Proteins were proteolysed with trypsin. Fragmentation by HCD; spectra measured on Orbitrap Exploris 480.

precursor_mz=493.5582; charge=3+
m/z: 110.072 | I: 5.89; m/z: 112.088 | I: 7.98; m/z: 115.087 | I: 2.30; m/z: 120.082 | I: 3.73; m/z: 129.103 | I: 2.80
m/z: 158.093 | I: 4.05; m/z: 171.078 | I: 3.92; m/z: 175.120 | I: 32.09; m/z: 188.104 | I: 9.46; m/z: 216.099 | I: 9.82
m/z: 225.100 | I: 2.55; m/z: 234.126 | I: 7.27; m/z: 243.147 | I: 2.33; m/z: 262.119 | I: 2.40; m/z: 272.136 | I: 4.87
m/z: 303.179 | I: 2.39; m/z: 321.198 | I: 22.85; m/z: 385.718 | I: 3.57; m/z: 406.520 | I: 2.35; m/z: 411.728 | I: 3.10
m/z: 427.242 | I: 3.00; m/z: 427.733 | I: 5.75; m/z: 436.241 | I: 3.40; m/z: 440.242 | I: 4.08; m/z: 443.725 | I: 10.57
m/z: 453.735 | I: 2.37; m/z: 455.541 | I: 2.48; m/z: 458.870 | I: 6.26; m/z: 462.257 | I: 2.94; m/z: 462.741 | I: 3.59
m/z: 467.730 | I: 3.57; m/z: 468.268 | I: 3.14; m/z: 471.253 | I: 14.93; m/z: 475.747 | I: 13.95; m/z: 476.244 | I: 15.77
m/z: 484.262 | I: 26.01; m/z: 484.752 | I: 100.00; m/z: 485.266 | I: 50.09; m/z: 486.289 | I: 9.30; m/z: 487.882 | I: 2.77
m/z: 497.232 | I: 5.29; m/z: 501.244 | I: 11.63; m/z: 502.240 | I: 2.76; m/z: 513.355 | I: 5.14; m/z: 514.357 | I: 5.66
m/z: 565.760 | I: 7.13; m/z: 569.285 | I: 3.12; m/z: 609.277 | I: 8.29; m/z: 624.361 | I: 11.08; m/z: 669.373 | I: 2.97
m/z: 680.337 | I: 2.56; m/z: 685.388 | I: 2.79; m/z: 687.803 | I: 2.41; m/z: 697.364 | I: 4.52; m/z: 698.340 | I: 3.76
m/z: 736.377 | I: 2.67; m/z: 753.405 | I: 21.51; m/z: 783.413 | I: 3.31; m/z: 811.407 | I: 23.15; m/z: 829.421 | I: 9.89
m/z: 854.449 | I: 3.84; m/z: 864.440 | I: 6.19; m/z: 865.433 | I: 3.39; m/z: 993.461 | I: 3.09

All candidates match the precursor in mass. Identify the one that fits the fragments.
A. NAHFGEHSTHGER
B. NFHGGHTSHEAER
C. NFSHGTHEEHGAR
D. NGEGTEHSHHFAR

Final answer: C, NFSHGTHEEHGAR. b and y ion matches: 1 for A, 4 for B, 9 for C and 1 for D.

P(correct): 99%
Annotated peaks:
110.072  immonium H
112.088  immonium R-NH3
120.082  immonium F
158.093  y1-NH3
175.120  y1
234.126  a2
262.119  b2
303.179  y3
406.520  y11+++
440.242  y4
455.541  y12+++
487.882  prec-NH3+++
497.232  y9++
565.760  y10++
569.285  y5
609.277  y11++
993.461  y9